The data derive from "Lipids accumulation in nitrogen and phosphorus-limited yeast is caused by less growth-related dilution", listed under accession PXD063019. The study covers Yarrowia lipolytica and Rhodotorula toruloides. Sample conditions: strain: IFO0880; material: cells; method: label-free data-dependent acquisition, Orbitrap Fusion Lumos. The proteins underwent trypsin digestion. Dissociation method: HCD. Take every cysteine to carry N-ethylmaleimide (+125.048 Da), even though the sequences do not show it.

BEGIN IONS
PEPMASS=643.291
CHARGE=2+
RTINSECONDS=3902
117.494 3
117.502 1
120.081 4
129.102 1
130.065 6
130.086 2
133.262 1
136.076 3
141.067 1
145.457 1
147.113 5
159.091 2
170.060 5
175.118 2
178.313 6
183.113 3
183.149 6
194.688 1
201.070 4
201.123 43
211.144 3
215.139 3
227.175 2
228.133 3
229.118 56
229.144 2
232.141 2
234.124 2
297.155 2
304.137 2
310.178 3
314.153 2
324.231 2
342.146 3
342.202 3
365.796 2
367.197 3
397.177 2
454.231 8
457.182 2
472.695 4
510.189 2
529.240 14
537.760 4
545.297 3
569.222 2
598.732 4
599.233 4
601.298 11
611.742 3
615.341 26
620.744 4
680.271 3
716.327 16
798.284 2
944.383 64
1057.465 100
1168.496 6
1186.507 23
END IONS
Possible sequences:
1. VEICN[+0.9840]FSGYK, probability 0.99
Chemical formula: C58H84N12O19S
Intensity explained: 74%
Bond coverage: 9 of 9
Observed mass: 1284.567 Da
Peaks accounted for: 147.113 y1; 310.178 y2; 367.197 y3; 454.231 y4; 601.298 y5; 716.327 y6; 944.383 y7; 472.695 y7++; 1057.465 y8; 529.240 y8++; 1186.507 y9; 229.118 b2; 342.202 b3; 129.102 y1-H2O; 130.086 y1-NH3; 1168.496 y9-H2O; 201.123 a2; 314.153 IC-CO internal; 342.146 IC internal; 120.081 imm(F); 136.076 imm(Y)